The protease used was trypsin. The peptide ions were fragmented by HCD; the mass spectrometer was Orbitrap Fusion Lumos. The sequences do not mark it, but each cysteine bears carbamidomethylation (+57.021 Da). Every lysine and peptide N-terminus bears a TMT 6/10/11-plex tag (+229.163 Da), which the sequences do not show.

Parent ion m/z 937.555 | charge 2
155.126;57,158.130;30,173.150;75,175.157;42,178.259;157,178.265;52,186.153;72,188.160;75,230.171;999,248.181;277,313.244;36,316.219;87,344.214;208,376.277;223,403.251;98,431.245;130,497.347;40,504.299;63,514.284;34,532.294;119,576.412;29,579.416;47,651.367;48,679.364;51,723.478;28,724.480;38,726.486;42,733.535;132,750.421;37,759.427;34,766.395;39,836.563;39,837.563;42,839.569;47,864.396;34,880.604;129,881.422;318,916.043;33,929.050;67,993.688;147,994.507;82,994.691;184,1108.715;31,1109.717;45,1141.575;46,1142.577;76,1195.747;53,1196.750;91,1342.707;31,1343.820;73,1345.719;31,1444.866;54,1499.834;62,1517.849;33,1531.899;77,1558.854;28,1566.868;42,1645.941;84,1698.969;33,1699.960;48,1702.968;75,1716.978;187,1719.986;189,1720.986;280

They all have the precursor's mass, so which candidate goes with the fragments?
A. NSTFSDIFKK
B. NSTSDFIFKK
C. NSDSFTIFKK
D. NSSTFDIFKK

Select A (NSTFSDIFKK). Ion matches (b and y): 14 for A, 10 for B, 9 for C and 11 for D.

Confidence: 0.99
Fragment assignments: y1 = 376.277, y2 = 733.535, y3 = 880.604, y4 = 993.688, y5 = 1108.715, y6 = 1195.747, b1 = 344.214, b2 = 431.245, b3 = 532.294, b4 = 679.364, b5 = 766.395, b6 = 881.422, b7 = 994.507, b8 = 1141.575, b3-H2O = 514.284, b6-NH3 = 864.396, a1 = 316.219, a2 = 403.251, a3 = 504.299, a4 = 651.367, precursor-NH3++ = 929.050, tag ion = 230.171, y4 13C = 994.691